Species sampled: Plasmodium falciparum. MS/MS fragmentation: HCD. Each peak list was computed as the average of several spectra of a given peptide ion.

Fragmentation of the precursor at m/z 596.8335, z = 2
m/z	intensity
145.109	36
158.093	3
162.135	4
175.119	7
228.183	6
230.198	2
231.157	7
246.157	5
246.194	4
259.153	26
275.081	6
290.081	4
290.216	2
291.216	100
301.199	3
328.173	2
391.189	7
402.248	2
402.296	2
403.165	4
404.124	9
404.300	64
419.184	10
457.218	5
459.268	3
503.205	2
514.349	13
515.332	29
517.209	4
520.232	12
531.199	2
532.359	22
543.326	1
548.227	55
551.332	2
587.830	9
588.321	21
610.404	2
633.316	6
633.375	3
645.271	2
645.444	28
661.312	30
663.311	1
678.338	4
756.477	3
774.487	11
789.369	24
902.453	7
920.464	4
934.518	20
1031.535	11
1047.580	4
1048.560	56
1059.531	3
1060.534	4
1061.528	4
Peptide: [+144.1021]-NC[+57.0215]EIQLK[+144.1021]
Estimated confidence: confident, 99%
Alternatives: nothing close
PTMs: an iTRAQ 4-plex tag on the N-terminus, carbamidomethylation on C2 and an iTRAQ 4-plex tag on K7; Bonds covered: 6 of 6; Order not shown by the fragments: none
Ion assignments: 145.11 tag ion | 231.16 a1 | 259.15 b1 | 290.08 internal C[+57.0215]E | 291.22 y1 | 391.19 a2 | 403.17 internal C[+57.0215]EI | 404.30 y2 | 419.18 b2 | 514.35 y3-H2O | 515.33 y3-NH3 | 520.23 a3 | 531.20 b3-NH3 | 532.36 y3 | 548.23 b3 | 587.83 p-H2O(2+) | 588.32 p-NH3(2+) | 633.32 a4 | 645.44 y4 | 661.31 b4 | 756.48 y5-H2O | 774.49 y5 | 789.37 b5 | 902.45 b6 | 934.52 y6